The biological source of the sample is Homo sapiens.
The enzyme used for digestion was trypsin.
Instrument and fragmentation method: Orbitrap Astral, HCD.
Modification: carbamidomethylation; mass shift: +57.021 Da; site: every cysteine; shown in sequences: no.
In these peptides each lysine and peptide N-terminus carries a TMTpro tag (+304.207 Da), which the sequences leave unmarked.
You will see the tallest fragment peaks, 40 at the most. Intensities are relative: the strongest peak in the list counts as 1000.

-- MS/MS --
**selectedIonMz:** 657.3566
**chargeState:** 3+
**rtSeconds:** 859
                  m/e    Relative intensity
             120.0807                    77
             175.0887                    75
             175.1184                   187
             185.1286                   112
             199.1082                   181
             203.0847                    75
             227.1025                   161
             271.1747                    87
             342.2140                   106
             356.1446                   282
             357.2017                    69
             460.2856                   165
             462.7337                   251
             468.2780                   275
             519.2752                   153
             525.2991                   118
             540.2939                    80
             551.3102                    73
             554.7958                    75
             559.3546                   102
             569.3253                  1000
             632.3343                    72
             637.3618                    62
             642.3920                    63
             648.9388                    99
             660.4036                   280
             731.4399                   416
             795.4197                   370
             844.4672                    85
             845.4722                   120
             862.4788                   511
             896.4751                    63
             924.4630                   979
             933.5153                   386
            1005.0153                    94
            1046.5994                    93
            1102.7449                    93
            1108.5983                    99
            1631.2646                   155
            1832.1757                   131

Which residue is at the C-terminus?
R = arginine.

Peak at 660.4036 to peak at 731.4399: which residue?
The observed gap, 71.0363, agrees with the residue mass of alanine (A), 71.0371.

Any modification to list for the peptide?
None.

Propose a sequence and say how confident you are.
#1 YTPEEIAMATVTALR (confidence 0.99)

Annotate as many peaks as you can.
- internal AM-28, 175.0887
- y1, 175.1184
- internal IA, 185.1286
- internal TP, 199.1082
- internal AM, 203.0847
- internal PE, 227.1025
- y2-17, 271.1747
- y3-17, 342.2140
- internal PEE, 356.1446
- y4, 460.2856
- b1, 468.2780
- b2-18, 551.3102
- y5, 559.3546
- b2, 569.3253
- y6-18, 642.3920
- y6, 660.4036
- y7, 731.4399
- b4, 795.4197
- y8-18, 844.4672
- y8, 862.4788
- b5, 924.4630
- y9, 933.5153
- y10, 1046.5994

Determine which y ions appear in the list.
y1, y4, y5, y6, y7, y8, y9 and y10.

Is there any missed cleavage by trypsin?
Zero.

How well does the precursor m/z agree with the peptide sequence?
We calculate m/z 657.3578, so the error is -1.8 ppm.